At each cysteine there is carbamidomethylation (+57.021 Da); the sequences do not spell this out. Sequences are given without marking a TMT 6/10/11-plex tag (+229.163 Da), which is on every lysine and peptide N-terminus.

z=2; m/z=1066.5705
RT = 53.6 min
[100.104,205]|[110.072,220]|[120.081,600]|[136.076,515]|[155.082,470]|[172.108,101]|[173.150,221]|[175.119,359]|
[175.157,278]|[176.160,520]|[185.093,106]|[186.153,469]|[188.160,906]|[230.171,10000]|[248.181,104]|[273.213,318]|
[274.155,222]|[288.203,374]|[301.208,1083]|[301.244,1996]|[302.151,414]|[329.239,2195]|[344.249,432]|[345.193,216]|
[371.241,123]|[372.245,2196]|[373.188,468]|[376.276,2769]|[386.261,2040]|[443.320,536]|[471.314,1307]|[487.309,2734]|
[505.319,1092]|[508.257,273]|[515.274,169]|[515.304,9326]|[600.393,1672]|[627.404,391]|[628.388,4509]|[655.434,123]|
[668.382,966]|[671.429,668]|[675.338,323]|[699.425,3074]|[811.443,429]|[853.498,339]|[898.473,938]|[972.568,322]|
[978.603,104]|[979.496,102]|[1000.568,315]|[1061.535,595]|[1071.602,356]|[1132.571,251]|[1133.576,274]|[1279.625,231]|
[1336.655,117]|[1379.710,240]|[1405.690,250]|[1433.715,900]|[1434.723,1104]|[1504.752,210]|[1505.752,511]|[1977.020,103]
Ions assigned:
y_1 +K 376.276
y_2 +E 505.319
y_3 +Y 668.382
y_4 +E[Methyl] 811.443
y_5 +S 898.473
y_6 +Y 1061.535
y_7 +A 1132.571
y_9 +GF 1336.655
y_10 +P 1433.715
y_11 +A 1504.752
b_1 +V 329.239
b_2 +G 386.261
b_3 +E 515.304
b_4 +I 628.388
b_5 +A 699.425
b_7 +PG 853.498
b_8 +F 1000.568
b_9 +A 1071.602
a_1 301.244
a_3 487.309
a_4 600.393
a_5 671.429
a_8 972.568
PG internal 155.082
PGF internal 302.151
APGF internal 373.188
imm. F 120.081
imm. Y 136.076
whole tag 230.171
y_7+i 1133.576
y_10+i 1434.723
Top hit: VGEIAPGFAYSE[Methyl]YEK - fairly high, 90%
Mods: methylation on E12
Mass error: +1.0 ppm
Bond coverage: 14 of 14
Protein match: Titin (Ttn, A2ASS6)
Residues: 1204-1218
Taxon: Mus musculus
Measured neutral mass: 2131.126 Da

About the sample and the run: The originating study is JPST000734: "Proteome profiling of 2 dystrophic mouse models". This one is from Mus musculus. Experimental condition: strain: C57BL/6 background; material: tibialis anterior muscle; health: mixed: healthy and Duchenne muscular dystrophy models; time: 16 weeks of age; multiplexed genotypes: wild type, mdx, mdx52 (3 mice each); fraction: IEF fraction 55. The enzyme used for digestion was trypsin. Tandem mass spectra were obtained on Q Exactive by means of HCD fragmentation.